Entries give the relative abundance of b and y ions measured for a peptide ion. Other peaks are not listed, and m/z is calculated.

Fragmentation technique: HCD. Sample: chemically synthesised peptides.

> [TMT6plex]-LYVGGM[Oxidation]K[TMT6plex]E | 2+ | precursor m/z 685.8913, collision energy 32
343.254 [100%] [b1]
505.318 [18%] [y2]
506.318 [74%] [b2]
605.386 [63%] [b3]
612.365 [20%] [b7++]
662.407 [18%] [b4]
709.375 [8%] [y4]
719.429 [8%] [b5]
766.397 [41%] [y5]
865.465 [23%] [y6]
866.464 [14%] [b6]
1028.528 [39%] [y7]

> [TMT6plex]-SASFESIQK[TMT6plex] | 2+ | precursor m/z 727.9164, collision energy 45
317.202 [91%] [b1]
376.276 [71%] [y1]
388.239 [65%] [b2]
475.271 [96%] [b3]
504.334 [48%] [y2]
617.418 [16%] [y3]
622.340 [46%] [b4]
704.450 [25%] [y4]
751.382 [100%] [b5]
833.493 [10%] [y5]
838.414 [71%] [b6]
951.498 [9%] [b7]
980.561 [4%] [y6]
1067.593 [4%] [y7]
1079.557 [5%] [b8]
1138.631 [2%] [y8]

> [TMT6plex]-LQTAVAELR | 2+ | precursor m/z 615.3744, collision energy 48
175.119 [100%] [y1]
288.203 [96%] [y2]
343.254 [42%] [b1]
417.246 [4%] [y3]
444.251 [1%] [y8++]
471.313 [31%] [b2]
488.283 [7%] [y4]
572.361 [33%] [b3]
587.351 [4%] [y5]
643.398 [47%] [b4]
658.388 [6%] [y6]
742.466 [21%] [b5]
759.436 [5%] [y7]
813.503 [10%] [b6]
887.495 [6%] [y8]
942.546 [3%] [b7]

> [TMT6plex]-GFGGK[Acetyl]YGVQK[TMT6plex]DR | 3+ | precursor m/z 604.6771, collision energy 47
175.119 [100%] [y1]
287.192 [34%] [b1]
290.146 [9%] [y2]
359.708 [2%] [b5++]
388.235 [2%] [y4++]
434.260 [19%] [b2]
437.769 [2%] [y5++]
466.280 [4%] [y6++]
491.282 [20%] [b3]
547.811 [3%] [y7++]
548.303 [26%] [b4]
647.404 [4%] [y3]
661.375 [2%] [y9++]
689.886 [3%] [y10++]
718.409 [46%] [b5]
775.462 [8%] [y4]
819.456 [2%] [b11++]
874.531 [2%] [y5]
881.472 [12%] [b6]
931.552 [11%] [y6]
938.493 [21%] [b7]
1037.562 [4%] [b8]
1094.616 [7%] [y7]
1165.620 [5%] [b9]
1321.743 [3%] [y9]
1378.764 [2%] [y10]

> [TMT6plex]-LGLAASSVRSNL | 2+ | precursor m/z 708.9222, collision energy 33
132.102 [5%] [y1]
246.145 [7%] [y2]
343.254 [87%] [b1]
400.276 [38%] [b2]
489.278 [8%] [y4]
513.360 [49%] [b3]
542.837 [73%] [b9++]
584.397 [45%] [b4]
586.353 [25%] [b10++]
643.375 [81%] [b11++]
655.434 [35%] [b5]
675.378 [12%] [y6]
742.466 [15%] [b6]
762.410 [17%] [y7]
829.498 [18%] [b7]
833.448 [38%] [y8]
904.485 [60%] [y9]
928.567 [15%] [b8]
1017.569 [17%] [y10]
1074.590 [100%] [y11]

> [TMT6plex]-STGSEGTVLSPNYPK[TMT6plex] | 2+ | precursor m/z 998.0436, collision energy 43
317.202 [27%] [b1]
376.276 [26%] [y1]
418.250 [11%] [b2]
473.328 [100%] [y2]
475.271 [12%] [b3]
562.303 [14%] [b4]
636.392 [12%] [y3]
691.346 [21%] [b5]
748.367 [20%] [b6]
750.435 [3%] [y4]
847.488 [13%] [y5]
849.415 [41%] [b7]
934.520 [4%] [y6]
948.484 [23%] [b8]
1047.604 [1%] [y7]
1061.568 [10%] [b9]
1148.600 [6%] [b10]
1359.695 [1%] [b12]

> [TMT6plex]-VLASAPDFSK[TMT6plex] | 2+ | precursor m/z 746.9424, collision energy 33
329.239 [100%] [b1]
376.276 [23%] [y1]
411.732 [4%] [y5++]
442.323 [63%] [b2]
463.308 [19%] [y2]
513.360 [50%] [b3]
600.392 [47%] [b4]
610.376 [64%] [y3]
671.429 [55%] [b5]
725.403 [9%] [y4]
822.456 [76%] [y5]
883.509 [21%] [b7]
893.493 [18%] [y6]
980.525 [25%] [y7]
1030.577 [3%] [b8]
1051.562 [22%] [y8]
1117.609 [3%] [b9]
1164.646 [30%] [y9]